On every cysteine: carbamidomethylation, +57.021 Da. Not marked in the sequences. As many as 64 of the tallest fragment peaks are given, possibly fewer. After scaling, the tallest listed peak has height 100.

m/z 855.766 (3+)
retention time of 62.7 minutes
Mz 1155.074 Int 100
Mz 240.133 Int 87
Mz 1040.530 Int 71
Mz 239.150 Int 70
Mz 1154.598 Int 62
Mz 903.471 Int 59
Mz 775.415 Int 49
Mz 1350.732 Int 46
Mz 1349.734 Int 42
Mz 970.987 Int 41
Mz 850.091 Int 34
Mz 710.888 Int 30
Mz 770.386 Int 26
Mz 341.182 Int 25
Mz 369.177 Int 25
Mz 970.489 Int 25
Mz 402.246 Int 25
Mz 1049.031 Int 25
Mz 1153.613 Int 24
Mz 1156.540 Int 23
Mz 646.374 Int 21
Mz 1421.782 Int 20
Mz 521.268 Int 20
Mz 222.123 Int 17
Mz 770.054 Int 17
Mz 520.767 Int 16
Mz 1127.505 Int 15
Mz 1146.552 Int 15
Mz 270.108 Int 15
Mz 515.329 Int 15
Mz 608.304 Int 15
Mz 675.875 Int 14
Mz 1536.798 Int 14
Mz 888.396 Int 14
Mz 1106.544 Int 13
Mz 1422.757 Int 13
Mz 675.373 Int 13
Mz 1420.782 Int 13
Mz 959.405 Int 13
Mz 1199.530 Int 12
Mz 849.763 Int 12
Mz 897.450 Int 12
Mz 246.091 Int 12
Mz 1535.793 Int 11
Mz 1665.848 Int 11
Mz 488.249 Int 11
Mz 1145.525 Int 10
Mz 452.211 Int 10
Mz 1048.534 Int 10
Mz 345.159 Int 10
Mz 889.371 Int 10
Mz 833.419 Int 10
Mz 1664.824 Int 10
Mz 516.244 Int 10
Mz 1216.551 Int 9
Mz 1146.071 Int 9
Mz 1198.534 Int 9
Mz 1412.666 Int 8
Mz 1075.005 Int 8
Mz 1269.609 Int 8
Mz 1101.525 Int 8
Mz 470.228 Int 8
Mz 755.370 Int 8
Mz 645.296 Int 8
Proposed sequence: QKPDGVFQ[Deamidated]EDAPVIHQEMIGGLR
Chance of being right: 70%
Peak assignments: b2-H2O (239.150), b2-NH3 (240.133), internal-PDG (270.108), internal-KPD (341.182), internal-PDGV (369.177), y4 (402.246), b4-NH3 (452.211), y5 (515.329), internal-PDGVF (516.244), y9++ (520.767), y9++ isotope (521.268), b6-NH3 (608.304), y6 (646.374), y12++ (675.373), y12++ isotope (675.875), y13++ (710.888), b7-NH3 (755.370), y21+++ (770.386), y7 (775.415), prec-H2O+++ (849.763), prec-NH3+++ (850.091), y16++ (897.450), y8 (903.471), y17++ (970.987), y9 (1040.530), y19++ (1049.031), y20++ (1106.544), b10-H2O (1127.505), b10 (1145.525), y21-H2O++ (1146.071), y21-NH3++ (1146.552), y10 (1153.613), y21++ (1155.074), b11-H2O (1198.534), b11-NH3 (1199.530), b11 (1216.551), y12 (1349.734), y12 isotope (1350.732), b13 (1412.666), y13 (1420.782), y13 isotope (1421.782), y14 (1535.793), y14 isotope (1536.798), y15 (1664.824)

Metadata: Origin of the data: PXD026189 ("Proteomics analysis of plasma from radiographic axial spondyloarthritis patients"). The sample was sourced from Homo sapiens. Sample conditions: material: depleted plasma; treatment: adalimumab; clinical group: axial spondyloarthritis, non-responder. Protease: trypsin. Which instrument? Q Exactive HF.